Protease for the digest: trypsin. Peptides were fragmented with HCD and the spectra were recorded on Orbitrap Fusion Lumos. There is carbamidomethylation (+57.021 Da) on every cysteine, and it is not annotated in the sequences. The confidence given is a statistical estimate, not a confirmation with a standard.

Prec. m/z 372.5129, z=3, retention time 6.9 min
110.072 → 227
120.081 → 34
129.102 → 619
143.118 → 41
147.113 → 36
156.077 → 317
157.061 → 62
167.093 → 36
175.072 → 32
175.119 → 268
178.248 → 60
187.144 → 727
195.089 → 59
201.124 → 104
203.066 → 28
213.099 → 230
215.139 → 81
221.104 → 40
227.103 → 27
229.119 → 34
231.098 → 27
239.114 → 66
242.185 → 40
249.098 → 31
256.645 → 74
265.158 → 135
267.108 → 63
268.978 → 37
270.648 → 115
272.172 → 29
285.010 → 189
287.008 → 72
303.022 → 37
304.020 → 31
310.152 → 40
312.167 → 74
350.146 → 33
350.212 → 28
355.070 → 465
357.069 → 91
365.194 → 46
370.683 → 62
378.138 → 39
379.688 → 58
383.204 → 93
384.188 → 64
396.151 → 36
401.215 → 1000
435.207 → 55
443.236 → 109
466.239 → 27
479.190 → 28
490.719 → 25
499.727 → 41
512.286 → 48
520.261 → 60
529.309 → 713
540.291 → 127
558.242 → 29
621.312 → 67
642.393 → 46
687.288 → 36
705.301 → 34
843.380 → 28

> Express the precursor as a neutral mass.
Using (m/z − 1.00728) × 3, the mass is 1114.517 Da.

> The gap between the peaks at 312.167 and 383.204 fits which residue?
They sit 71.037 apart, and that matches alanine (A) (residue mass 71.037).

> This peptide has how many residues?
Residue count: 10.

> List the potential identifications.
VEEHTHAVGH [99%]

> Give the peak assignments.
156.077 is y1+; 213.099 is y2+; 110.072 is immonium H; 201.124 is a2+; 383.204 is y4+; 312.167 is y3+; 621.312 is y6+; 370.683 is y7-H2O++; 520.261 is y5+; 195.089 is y2-H2O+; 379.688 is y7++; 435.207 is y8-H2O++; 365.194 is y4-H2O+; 499.727 is y9-H2O++; 229.119 is b2+

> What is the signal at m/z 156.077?
The signal at m/z 156.077 is annotated y1+: the last residue (H), charge 1+.

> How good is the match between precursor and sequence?
Using the theoretical m/z of 372.5125, one obtains an error of +1.2 ppm.

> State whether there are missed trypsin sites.
The peptide contains none.